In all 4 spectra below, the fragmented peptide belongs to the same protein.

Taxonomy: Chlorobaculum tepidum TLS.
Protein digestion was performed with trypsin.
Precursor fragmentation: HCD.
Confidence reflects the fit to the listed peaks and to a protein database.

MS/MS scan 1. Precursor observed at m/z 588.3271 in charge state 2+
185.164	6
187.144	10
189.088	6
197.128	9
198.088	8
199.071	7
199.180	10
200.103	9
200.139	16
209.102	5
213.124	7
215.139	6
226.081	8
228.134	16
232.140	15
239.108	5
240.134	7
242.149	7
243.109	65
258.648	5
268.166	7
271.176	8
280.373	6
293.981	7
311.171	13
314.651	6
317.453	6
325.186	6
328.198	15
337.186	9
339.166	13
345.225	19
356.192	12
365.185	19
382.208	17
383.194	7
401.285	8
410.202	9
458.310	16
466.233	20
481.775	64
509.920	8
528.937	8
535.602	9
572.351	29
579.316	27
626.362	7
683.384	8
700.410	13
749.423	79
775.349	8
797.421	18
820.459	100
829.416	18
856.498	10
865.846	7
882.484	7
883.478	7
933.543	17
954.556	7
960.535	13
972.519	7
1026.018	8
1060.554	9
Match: AGNLAGLLTSMK
Confidence in the match: 0.99
Peak identities: y8 820.459; y7 749.423; b3 243.109; y5 579.316; y4 466.233; y3 365.185; y9 933.543; a4 328.198; b4-NH3 339.166; b4 356.192; b5-NH3 410.202; b3-NH3 226.081; internal LAG 242.149

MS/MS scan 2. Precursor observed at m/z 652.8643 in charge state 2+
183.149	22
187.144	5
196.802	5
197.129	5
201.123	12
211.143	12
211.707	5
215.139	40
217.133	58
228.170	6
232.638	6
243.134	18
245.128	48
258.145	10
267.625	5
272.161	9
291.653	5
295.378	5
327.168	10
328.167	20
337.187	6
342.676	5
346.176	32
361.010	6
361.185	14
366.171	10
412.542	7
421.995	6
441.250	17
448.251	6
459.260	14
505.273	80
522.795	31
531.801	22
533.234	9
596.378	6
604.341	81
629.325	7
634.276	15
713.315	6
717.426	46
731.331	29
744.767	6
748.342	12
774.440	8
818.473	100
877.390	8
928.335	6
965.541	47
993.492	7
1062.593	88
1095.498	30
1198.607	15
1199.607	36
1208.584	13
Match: LEPFTLVGATTR
Confidence in the match: 0.99
Peak identities: y8 818.473; y10 1062.593; y6 604.341; y5 505.273; internal PF-CO 217.133; internal PF 245.128; y9 965.541; y7 717.426; a2 215.139; internal PFT 346.176; y10-H2O^2 522.795; y10^2 531.801; internal PFT-H2O 328.167; b2 243.134; internal PFTL 459.260; y4 448.251
Probable co-eluting peptide: SGLSLAVKPGISLPTGDADR, 3+, precursor 652.03. Ions: b3 258.145; y3 361.185; y5 533.234; y6 634.276; y7 731.331; y12 1198.607

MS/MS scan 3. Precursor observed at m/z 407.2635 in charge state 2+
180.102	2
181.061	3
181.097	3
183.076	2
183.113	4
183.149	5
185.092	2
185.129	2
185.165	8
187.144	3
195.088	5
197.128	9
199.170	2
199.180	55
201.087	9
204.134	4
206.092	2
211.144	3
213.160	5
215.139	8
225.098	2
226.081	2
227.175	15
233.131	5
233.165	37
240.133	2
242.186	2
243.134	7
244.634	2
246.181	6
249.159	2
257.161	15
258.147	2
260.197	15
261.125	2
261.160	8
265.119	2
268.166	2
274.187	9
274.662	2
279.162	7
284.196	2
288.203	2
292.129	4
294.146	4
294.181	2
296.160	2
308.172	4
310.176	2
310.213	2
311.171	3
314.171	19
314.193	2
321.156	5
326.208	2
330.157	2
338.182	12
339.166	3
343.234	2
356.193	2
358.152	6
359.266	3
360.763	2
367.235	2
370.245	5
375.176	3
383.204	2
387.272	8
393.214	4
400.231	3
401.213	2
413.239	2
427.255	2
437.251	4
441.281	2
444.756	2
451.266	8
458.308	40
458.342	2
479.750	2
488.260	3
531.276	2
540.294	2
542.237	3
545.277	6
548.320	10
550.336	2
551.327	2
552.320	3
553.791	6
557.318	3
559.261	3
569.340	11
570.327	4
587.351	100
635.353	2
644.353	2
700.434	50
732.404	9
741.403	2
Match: ILEAIVR
Confidence in the match: 0.98
Peak identities: y5 587.351; a2 199.180; y6 700.434; y4 458.308; internal LEA 314.171; b2 227.175; y2-NH3 257.161; y5-H2O 569.340; internal EA 201.087; y2 274.187; internal LE-CO 215.139; internal IV-CO 185.165; y3 387.272; internal LE 243.134; y3-NH3 370.245; internal IV 213.160; y5-NH3 570.327; internal LEA-H2O 296.160; internal EAIV 413.239; internal AI 185.129; y5^2 294.181; y4-NH3 441.281; internal EA-H2O 183.076; internal AIV 284.196; b4 427.255

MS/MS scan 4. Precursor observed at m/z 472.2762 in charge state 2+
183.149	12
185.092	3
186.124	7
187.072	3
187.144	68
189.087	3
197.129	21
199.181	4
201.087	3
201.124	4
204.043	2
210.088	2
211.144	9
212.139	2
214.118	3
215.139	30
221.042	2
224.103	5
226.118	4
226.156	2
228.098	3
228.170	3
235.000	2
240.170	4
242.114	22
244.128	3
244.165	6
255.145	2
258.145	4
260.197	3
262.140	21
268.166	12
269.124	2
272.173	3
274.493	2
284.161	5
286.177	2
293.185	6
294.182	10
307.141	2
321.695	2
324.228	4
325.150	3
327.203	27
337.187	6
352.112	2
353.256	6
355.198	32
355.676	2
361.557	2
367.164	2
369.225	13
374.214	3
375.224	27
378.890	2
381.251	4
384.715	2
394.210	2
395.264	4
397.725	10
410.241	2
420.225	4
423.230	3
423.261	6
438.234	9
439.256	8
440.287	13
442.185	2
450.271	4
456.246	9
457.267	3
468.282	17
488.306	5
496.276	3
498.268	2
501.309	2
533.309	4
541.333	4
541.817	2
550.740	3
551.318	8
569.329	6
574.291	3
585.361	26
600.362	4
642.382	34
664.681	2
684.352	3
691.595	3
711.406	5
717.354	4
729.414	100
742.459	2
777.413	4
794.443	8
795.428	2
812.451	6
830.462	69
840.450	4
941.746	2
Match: ITSGPLIDK
Confidence in the match: 0.99
Peak identities: y7 729.414; y8 830.462; a2 187.144; y6 642.382; internal SGPL 355.198; b2 215.139; y3 375.224; y5 585.361; internal SGP 242.114; b2-H2O 197.129; y2 262.140; internal GPL 268.166; internal PL-CO 183.149; internal PL 211.144; b5 456.246; b5-H2O 438.234; b6-H2O 551.318; internal PLID 439.256; y8-H2O 812.451; b6 569.329; y5^2 293.185; b3-H2O 284.161; y7-H2O 711.406; internal SGP-H2O 224.103; y4 488.306; a6 541.333; internal GPLI 381.251; internal PLI 324.228; y2-H2O 244.128; internal TS 189.087; y6^2 321.695

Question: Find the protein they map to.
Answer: Holliday junction branch migration complex subunit RuvB (ruvB, Q8KC00).

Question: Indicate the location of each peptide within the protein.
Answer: ITSGPLIDK (83-91), AGNLAGLLTSMK (92-103), LEPFTLVGATTR (150-161), ILEAIVR (266-272).

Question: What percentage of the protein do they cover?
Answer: 12% of the protein: 40 of 344 residues.